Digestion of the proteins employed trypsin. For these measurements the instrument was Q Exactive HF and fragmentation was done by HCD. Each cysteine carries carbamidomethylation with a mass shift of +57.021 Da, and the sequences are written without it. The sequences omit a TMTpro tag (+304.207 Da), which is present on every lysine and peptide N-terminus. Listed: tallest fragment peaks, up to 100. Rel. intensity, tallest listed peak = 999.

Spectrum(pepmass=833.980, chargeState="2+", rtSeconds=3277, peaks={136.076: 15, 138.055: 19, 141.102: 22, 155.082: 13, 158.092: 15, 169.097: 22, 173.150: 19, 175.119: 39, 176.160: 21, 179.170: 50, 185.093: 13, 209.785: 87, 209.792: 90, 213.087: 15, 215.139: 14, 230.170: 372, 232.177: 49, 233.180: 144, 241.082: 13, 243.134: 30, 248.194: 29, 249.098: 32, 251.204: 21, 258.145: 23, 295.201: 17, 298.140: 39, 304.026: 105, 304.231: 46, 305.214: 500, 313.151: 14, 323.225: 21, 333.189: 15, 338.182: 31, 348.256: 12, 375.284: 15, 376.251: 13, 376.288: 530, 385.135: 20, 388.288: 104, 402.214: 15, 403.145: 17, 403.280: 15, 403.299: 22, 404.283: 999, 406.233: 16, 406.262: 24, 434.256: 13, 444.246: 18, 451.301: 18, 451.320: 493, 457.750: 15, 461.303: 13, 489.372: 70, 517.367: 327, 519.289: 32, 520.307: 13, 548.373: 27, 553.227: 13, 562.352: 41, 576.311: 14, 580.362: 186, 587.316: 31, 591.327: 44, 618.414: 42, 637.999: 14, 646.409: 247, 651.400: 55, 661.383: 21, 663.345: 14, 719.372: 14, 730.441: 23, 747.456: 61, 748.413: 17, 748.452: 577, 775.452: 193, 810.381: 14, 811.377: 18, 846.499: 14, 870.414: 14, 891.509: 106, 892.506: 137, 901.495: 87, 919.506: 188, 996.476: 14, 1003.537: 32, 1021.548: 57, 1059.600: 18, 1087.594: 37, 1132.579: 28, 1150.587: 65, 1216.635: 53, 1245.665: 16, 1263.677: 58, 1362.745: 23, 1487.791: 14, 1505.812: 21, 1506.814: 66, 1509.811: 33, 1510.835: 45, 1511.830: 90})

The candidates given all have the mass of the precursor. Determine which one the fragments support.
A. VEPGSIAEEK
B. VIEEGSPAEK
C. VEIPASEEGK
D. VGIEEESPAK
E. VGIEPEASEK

Answer B: VIEEGSPAEK.

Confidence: 0.99
Matched peaks: 451.320 is y1, 580.362 is y2, 651.400 is y3, 748.452 is y4, 892.506 is y6, 1021.548 is y7, 1150.587 is y8, 1263.677 is y9, 404.283 is b1, 517.367 is b2, 646.409 is b3, 775.452 is b4, 919.506 is b6, 1087.594 is b8, 1216.635 is b9, 562.352 is y2-H2O, 730.441 is y4-H2O, 1003.537 is y7-H2O, 1132.579 is y8-H2O, 1245.665 is y9-H2O, 901.495 is b6-H2O, 376.288 is a1, 489.372 is a2, 618.414 is a3, 747.456 is a4, 891.509 is a6, 1059.600 is a8, 141.102 is PA-CO internal, 169.097 is PA internal, 185.093 is SP internal, 215.139 is IE-CO internal, 243.134 is IE internal, 298.140 is PAE internal, 313.151 is GSPA internal, 403.145 is EEGS internal, 305.214 is intact tag